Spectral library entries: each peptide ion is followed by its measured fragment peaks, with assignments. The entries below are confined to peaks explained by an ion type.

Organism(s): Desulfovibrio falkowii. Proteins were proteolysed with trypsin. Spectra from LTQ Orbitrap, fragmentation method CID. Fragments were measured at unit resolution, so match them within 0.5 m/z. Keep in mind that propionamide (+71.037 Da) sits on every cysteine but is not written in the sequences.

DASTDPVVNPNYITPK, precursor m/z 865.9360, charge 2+
#1 345.2 = 8 "y3"
#2 357.0 = 2 "b4-H2O"
#3 472.1 = 5 "b5-H2O"
#4 490.1 = 11 "b5"
#5 621.3 = 14 "y5"
#6 686.2 = 8 "b7"
#7 729.4 = 5 "y13^2+"
#8 763.9 = 2 "y14-H2O^2+"
#9 767.1 = 3 "b8-H2O"
#10 772.9 = 11 "y14^2+"
#11 785.2 = 54 "b8"
#12 832.3 = 37 "y7"
#13 881.4 = 2 "b9-H2O"
#14 882.3 = 4 "b9-NH3"
#15 899.3 = 14 "b9"
#16 946.4 = 81 "y8"
#17 1045.4 = 15 "y9"
#18 1144.4 = 4 "y10"
#19 1241.5 = 100 "y11"
#20 1256.5 = 2 "b12-NH3"
#21 1273.5 = 2 "b12"
#22 1356.6 = 13 "y12"
#23 1369.6 = 4 "b13-NH3"
#24 1386.4 = 23 "b13"
#25 1457.6 = 4 "y13"
#26 1487.4 = 16 "b14"
Match probability: 0.99